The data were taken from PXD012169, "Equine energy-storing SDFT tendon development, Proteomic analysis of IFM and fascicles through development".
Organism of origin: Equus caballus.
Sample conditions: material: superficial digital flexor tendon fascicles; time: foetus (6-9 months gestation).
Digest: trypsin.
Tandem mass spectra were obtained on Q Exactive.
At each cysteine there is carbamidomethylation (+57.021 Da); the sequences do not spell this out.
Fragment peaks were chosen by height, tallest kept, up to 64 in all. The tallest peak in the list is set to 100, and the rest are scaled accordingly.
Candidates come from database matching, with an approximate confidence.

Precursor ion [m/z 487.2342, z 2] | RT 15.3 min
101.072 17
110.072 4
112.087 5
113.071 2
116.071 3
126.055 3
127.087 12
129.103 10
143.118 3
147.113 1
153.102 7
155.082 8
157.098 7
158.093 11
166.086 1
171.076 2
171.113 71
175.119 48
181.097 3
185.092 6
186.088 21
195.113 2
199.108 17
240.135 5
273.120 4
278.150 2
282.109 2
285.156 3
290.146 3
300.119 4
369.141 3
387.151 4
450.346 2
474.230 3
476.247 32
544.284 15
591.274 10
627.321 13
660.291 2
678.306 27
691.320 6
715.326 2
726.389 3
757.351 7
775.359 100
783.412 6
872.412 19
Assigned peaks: y1 175.119 | y2 290.146 | y4 476.247 | y5 591.274 | y6 678.306 | y7 775.359 | y8 872.412 | b2 199.108 | y1-17 158.093 | y2-17 273.120 | y6-18 660.291 | y7-18 757.351 | b2-18 181.097 | b3-18 278.150 | a2 171.113 | int(PS-28) 157.098 | int(PS) 185.092 | int(PP) 195.113 | int(PSD-18) 282.109 | int(PSD) 300.119 | int(PSDS) 387.151 | R-17 immonium 112.087
Sequence: TPPSDSVDR
P(correct): 99%
Lower-ranked matches: none in contention
Formula: C39H64N12O17
Calculated monoisotopic mass: 972.4512 Da
Error: +2.7 ppm
From protein: Collagen alpha-1(XII) chain (COL12A1, A0A3Q2HPX3)
Residues: 1406-1414
Taxon: Equus caballus
Peptide ends: one end was not made by the enzyme